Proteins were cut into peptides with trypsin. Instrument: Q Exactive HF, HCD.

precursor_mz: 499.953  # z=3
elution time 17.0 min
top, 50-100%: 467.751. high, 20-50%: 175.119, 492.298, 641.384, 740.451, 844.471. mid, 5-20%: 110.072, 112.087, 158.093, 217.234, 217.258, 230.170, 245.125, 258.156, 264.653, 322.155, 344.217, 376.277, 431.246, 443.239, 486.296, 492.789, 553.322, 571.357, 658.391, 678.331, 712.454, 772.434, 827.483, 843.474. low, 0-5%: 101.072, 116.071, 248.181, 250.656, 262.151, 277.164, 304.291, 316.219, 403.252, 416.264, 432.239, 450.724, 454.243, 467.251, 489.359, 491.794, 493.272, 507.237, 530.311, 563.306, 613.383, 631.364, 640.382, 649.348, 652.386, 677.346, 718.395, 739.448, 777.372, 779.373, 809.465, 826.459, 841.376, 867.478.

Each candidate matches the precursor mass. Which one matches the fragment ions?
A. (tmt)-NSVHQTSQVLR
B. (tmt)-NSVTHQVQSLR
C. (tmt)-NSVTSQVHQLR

C: (tmt)-NSVTSQVHQLR. b and y ion matches: 4 for A, 6 for B and 11 for C.

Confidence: probable, 90%
Fragment assignments:
101.072,imm. Q
110.072,imm. H
112.087,imm. R-NH3
158.093,y1-NH3+
175.119,y1+
230.170,whole tag
277.164,y4++
316.219,a1+
344.217,b1+
403.252,a2+
416.264,y3+
431.246,b2+
530.311,b3+
553.322,y4+
631.364,b4+
652.386,y5+
718.395,b5+
867.478,y7+